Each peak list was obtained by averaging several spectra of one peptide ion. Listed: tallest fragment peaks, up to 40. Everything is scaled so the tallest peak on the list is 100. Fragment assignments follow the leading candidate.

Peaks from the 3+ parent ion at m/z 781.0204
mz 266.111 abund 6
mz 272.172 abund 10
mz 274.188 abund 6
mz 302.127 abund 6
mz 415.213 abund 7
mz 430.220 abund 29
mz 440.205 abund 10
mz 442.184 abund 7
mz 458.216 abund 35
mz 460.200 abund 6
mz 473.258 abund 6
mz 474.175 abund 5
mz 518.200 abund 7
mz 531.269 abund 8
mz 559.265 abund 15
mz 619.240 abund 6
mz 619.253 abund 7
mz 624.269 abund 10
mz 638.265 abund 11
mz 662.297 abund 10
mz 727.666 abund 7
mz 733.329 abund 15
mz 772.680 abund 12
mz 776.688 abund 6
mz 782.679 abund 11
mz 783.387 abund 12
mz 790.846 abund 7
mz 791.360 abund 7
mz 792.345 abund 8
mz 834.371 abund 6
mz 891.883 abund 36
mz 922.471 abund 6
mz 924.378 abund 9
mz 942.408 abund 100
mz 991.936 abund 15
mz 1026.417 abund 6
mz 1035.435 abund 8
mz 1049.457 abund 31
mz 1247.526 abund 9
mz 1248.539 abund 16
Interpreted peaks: y2 272.172, y10 1247.526, y10++ 624.269, y13++ 790.846, y14++ 834.371, y15++ 891.883, y16++ 942.408, y17++ 991.936, y18++ 1049.457, b5 458.216, b6 559.265, b9 924.378, b19++ 1035.435, b5-H2O 440.205, b19-H2O++ 1026.417, a5 430.220, a6 531.269, int SVD 302.127, int VDVT 415.213, int DDKD 474.175, y13++ M+1 791.360
Matches:
- GSVDVTN[+0.9840]SYAVPFEEDDKDPR	very likely
Mods: deamidation on N7
Chemical formula: C100H149N25O40
Monoisotopic mass: 2340.0394 Da
Bonds covered: 9 of 20
Order taken from the database: G1-V3, A10-V11, P12-D19, P20-R21

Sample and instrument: The sample was obtained from Zea mays. Precursors were fragmented using CID.